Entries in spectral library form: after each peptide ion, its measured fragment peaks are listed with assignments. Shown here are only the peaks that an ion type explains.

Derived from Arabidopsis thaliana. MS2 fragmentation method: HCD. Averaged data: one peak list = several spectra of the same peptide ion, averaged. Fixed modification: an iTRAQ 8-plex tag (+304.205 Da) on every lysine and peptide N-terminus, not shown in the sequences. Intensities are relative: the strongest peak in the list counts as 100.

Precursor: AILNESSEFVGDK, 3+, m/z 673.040
(102.055 | 25) (Imm-E)
(199.071 | 12) (int(ES-H2O))
(217.082 | 10) (int(ES))
(226.082 | 9) (int(NE-H2O))
(228.134 | 10) (int(LN))
(244.092 | 14) (int(NE))
(305.209 | 11) (intact tag)
(376.246 | 100) (b1)
(451.314 | 33) (y1)
(461.333 | 14) (a2)
(489.330 | 90) (b2)
(566.339 | 9) (y2)
(602.414 | 45) (b3)
(623.362 | 41) (y3)
(716.458 | 32) (b4)
(722.431 | 10) (y4)
(845.500 | 17) (b5)
Match probability: 0.99

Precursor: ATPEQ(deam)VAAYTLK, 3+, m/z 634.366
(102.055 | 16) (Imm-E)
(136.075 | 100) (Imm-Y)
(227.103 | 13) (int(PE))
(305.208 | 18) (intact tag)
(356.146 | 23) (int(PEQ(deam)))
(376.246 | 48) (b1)
(451.315 | 58) (y1)
(459.283 | 23) (b2-H2O)
(477.294 | 55) (b2)
(564.392 | 20) (y2)
(665.451 | 13) (y3)
(703.388 | 25) (b4)
(804.432 | 11) (a5)
(832.433 | 89) (b5)
(931.499 | 17) (b6)
(1002.533 | 9) (b7)
Match probability: 0.99